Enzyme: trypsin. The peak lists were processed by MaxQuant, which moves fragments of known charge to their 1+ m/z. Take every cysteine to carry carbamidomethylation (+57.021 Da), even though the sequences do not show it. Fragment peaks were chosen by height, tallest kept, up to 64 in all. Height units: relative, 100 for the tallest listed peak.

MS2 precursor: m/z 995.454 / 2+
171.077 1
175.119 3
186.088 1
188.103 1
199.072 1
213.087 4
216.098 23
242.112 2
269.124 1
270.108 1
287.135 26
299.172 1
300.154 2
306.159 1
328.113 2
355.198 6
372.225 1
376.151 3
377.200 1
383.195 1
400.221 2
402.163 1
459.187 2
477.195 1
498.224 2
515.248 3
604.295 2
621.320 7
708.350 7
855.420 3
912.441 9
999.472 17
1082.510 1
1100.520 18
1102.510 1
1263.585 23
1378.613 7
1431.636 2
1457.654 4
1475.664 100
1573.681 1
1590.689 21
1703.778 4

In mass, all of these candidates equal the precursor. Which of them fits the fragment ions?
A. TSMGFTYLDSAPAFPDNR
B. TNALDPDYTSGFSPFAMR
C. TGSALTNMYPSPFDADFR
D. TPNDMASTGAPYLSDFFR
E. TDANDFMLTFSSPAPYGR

Option B, TNALDPDYTSGFSPFAMR.

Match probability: 0.99
Identified fragments: 175.12 = y1+; 186.09 = internal-NA; 188.10 = a2+; 199.07 = b2-NH3+; 213.09 = internal-DP; 216.10 = b2+; 269.12 = b3-H2O+; 270.11 = b3-NH3+; 287.14 = b3+; 299.17 = internal-NAL; 300.15 = internal-ALD; 306.16 = y2+; 328.11 = internal-DPD; 372.23 = a4+; 376.15 = internal-PDY; 377.20 = y3+; 383.20 = b4-NH3+; 400.22 = b4+; 477.20 = internal-PDYT; 498.22 = b5-NH3+; 515.25 = b5+; 604.30 = y5-NH3+; 621.32 = y5+; 708.35 = y6+; 855.42 = y7+; 912.44 = y8+; 999.47 = y9+; 1082.51 = y10-H2O+; 1100.52 = y10+; 1263.59 = y11+; 1378.61 = y12+; 1457.65 = y13-H2O+; 1475.66 = y13+; 1590.69 = y14+; 1703.78 = y15+